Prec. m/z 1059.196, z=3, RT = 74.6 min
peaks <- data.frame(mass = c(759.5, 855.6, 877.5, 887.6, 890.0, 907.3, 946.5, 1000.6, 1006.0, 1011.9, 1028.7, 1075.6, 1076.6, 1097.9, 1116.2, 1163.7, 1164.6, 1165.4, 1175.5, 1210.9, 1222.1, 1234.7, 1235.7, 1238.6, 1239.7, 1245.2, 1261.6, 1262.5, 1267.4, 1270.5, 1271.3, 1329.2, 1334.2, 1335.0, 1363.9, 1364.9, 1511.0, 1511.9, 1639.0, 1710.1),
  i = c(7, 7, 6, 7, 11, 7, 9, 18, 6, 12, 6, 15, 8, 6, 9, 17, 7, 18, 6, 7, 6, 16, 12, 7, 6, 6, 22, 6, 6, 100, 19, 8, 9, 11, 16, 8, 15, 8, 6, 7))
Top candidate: [Formyl]-DDSYKPIVEYIDAQFEAYLQEELKIK
Reliability: more likely than not, 75%
Alternatives: DDS[Formyl]YKPIVEYIDAQFEAYLQEELKIK [less likely, 10%]; something else [less likely, 15%]
These differ only in where the modification sits.
Protein match: Septin-11 (Septin11, B3GNI6)
Position in protein: 111-136
Organism: Rattus norvegicus
Assigned peaks under the best match:
759.5  y6
855.6  y14^2
887.6  y7
890.0  y22^3
907.3  b15^2
946.5  b8
1000.6  y8
1011.9  y25^3
1075.6  b9
1076.6  b9 iso1
1163.7  y9
1164.6  y9 iso1
1165.4  y19^2
1222.1  y20^2
1234.7  y10
1235.7  y10 iso1
1238.6  b10
1239.7  b10 iso1
1261.6  y21-18^2 or y21-17^2
1270.5  y21^2
1329.2  b22-18^2
1334.2  y22^2
1363.9  y11
1364.9  y11 iso1
1511.0  y12
1511.9  y12 iso1
1639.0  y13
1710.1  y14

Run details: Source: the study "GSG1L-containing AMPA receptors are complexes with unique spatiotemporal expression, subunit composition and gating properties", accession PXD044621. Organism of origin: Rattus norvegicus. The study characterises AMPA receptor complexes containing the auxiliary subunit GSG1L in rat brain. GSG1L-containing complexes were affinity purified from solubilized brain membranes of wild-type rats with three anti-GSG1L antibodies, with GSG1L knockout brain as negative control, and co-purified proteins were quantified by LC-MS/MS. Recorded for this sample: material: brain membranes; extract: affinity purified protein complexes, in-gel tryptic digest. The protease used was trypsin. Instrument: LTQ Orbitrap Elite. Fragment masses are of low resolution, good to about 0.5 m/z.